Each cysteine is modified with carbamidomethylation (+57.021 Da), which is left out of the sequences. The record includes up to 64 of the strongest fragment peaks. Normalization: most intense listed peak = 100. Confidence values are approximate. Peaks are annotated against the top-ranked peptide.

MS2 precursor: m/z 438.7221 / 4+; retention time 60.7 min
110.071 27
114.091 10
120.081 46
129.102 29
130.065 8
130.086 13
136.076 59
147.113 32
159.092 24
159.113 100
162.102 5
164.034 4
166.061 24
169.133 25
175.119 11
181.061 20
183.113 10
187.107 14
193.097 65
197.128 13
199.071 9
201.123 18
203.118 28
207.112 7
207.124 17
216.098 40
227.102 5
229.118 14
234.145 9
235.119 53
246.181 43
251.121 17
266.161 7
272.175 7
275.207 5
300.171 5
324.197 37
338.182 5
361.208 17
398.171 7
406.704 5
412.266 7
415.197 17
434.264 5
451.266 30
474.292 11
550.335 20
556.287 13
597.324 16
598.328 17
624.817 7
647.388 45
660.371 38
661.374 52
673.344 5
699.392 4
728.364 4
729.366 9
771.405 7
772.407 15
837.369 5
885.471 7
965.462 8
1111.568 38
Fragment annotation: 147.11 [y1 +K], 275.21 [y2 +K], 412.27 [y3 +H], 699.39 [y5 +TW], 885.47 [y6 +W], 1111.57 [y8 +PE], 556.29 [y8++], 624.82 [y9++ +H], 673.34 [y10++ +P], 187.11 [b2 +SV], 129.10 [y1-H2O], 130.09 [y1-NH3], 159.11 [a2], 837.37 [int(PEWTWH)], 110.07 [imm(H)], 136.08 [imm(Y)], 159.09 [imm(W)]
Candidate peptides:
  SVGYPHPEWTWHKK, 99%
Elemental formula: C84H114N22O20; Monoisotopic mass: 1750.8580 Da; Mass error: +0.8 ppm

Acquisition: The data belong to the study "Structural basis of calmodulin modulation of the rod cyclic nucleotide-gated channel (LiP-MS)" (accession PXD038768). Organism: Bos taurus. Rod outer segments in LiP buffer, calmodulin titration, 5 min proteinase K or water, boiled, deoxycholate, TCEP/iodoacetamide, trypsin/Lys-C, C18 cleanup; Easy-nLC 1200 C18 120 min gradient, Orbitrap Exploris 480, 41-window DIA; pooled DDA for library. Sample conditions: material: rod outer segment membranes. Enzymatic digestion was performed using trypsin. Peptides were fragmented with HCD and the spectra were recorded on Orbitrap Exploris 480.